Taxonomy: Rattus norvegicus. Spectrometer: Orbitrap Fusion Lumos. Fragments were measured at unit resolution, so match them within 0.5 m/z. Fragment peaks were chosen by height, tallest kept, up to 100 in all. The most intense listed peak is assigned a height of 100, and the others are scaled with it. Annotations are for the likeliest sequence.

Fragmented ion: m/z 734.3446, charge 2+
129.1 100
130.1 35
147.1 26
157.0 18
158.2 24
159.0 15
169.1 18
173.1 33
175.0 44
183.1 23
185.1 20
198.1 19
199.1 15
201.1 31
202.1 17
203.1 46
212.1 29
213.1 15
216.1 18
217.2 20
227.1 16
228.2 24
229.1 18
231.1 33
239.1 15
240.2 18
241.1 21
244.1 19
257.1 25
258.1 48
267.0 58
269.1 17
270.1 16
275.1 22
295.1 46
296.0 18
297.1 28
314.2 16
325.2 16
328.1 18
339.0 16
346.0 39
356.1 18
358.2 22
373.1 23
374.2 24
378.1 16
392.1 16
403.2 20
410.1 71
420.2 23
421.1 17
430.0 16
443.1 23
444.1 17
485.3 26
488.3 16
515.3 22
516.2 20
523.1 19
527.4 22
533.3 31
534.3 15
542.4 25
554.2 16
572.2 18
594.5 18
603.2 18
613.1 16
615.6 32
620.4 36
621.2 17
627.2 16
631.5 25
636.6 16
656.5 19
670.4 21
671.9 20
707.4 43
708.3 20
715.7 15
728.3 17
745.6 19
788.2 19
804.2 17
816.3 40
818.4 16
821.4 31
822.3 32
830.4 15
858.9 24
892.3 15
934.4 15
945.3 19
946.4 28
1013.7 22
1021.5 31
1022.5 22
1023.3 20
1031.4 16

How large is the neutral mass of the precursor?
Multiplying (m/z − 1.00728) by 2 gives a neutral mass of 1466.675 Da.

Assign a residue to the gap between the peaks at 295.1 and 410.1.
The distance between the peaks is 115.0, which fits the residue mass of aspartate (D), 115.0.

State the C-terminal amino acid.
That is lysine (K).

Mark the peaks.
y1-18 at 129.1 | b3 at 410.1 | a2 at 267.0 | b2 at 295.1 | y7 at 816.3 | y4-17 at 485.3 | y1 at 147.1 | y2-18 at 257.1 | y5 at 631.5 | y3 at 374.2 | y2 at 275.1 | b4 at 523.1 | y8 at 945.3 | b3-18 at 392.1

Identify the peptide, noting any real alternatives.
M(ox)FDLEANEQVQK (almost certain)

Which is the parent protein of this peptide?
A-type potassium channel modulatory protein DPP6 (Dpp6, P46101), residues 567 to 578.

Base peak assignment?
The m/z 129.1 peak is y1-18, meaning the last residue (K), charge 1+ after loss of water.